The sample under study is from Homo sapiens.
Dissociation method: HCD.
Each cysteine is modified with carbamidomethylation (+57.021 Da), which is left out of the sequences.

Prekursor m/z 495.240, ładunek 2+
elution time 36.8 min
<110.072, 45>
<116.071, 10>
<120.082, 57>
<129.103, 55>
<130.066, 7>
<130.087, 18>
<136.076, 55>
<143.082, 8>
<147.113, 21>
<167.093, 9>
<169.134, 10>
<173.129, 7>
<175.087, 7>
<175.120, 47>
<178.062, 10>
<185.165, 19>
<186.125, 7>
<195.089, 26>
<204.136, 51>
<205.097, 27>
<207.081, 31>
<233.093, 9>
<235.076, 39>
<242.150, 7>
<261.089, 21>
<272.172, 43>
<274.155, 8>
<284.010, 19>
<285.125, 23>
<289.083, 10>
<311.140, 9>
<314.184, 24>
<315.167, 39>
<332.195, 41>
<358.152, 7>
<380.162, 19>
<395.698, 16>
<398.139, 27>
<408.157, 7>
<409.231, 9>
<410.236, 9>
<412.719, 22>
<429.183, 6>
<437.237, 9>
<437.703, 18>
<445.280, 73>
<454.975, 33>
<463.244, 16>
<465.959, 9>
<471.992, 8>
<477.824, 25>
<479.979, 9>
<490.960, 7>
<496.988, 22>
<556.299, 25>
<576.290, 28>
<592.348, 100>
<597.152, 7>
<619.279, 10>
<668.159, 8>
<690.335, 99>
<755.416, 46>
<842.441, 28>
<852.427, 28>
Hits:
  M[Oxidation]SYFLQGK | probable, 90%
Calculated mass: 988.4688 Da
Matched intensity: 49%
Bond coverage: 7 of 7
Order not shown by the fragments: none
Identified fragments: 147.113 (y1+), 204.136 (y2+), 332.195 (y3+), 445.280 (y4+), 592.348 (y5+), 755.416 (y6+), 842.441 (y7+), 235.076 (b2+), 398.139 (b3+), 129.103 (y1-H2O+), 130.087 (y1-NH3+), 186.125 (y2-H2O+), 314.184 (y3-H2O+), 315.167 (y3-NH3+), 412.719 (y7-H2O++), 207.081 (a2+), 463.244 (prec-CH4SO++), 242.150 (internal-LQ), 311.140 (internal-YF), 120.082 (F immonium), 136.076 (Y immonium)